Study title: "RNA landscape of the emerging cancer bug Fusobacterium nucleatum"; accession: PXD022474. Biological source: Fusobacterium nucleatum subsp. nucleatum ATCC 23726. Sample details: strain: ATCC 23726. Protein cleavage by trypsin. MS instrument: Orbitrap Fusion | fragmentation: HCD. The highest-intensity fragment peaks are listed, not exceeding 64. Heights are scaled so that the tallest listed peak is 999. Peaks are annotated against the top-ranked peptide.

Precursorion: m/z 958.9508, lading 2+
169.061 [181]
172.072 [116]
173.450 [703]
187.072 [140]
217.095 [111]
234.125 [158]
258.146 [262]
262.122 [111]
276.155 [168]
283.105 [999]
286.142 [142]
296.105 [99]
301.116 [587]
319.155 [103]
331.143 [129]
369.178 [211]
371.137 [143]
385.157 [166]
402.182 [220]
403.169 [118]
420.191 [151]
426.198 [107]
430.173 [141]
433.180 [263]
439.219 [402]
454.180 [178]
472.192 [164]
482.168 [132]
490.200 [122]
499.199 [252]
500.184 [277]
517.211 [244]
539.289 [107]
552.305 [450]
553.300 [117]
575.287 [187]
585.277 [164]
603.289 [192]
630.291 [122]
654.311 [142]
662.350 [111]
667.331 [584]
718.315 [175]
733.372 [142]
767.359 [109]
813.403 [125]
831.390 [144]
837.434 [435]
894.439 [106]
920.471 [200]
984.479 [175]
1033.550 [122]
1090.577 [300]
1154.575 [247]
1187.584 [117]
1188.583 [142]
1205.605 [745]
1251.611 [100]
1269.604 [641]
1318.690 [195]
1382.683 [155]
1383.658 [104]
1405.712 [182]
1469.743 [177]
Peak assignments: 276.16: y2 | 439.22: y3 | 552.31: y4 | 667.33: y5 | 837.43: y7 | 984.48: y8 | 1154.58: y10 | 1269.60: y11 | 1382.68: y12 | 1469.74: y13 | 894.44: y16(2+) | 187.07: b2 | 301.12: b3 | 258.15: y2-H2O | 920.47: y8-CH4SO | 1090.58: y10-CH4SO | 1205.61: y11-CH4SO | 1251.61: y11-H2O | 1318.69: y12-CH4SO | 169.06: b2-H2O | 283.11: b3-H2O | 430.17: b4-H2O | 517.21: b5-H2O | 630.29: b6-H2O | 172.07: internal GN | 286.14: internal IN(deam)G | 433.18: internal N(deam)GLM(ox)
Likeliest peptide: EGNFSIN(deam)GLM(ox)GIDLYEK
Confidence: very strong
Mods: deamidation on N7 and oxidation on M10
Share of listed intensity explained: 58%
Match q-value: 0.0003
Organism: Fusobacterium nucleatum
Order not shown by the fragments: G8-L9, G11-I12, E16-K17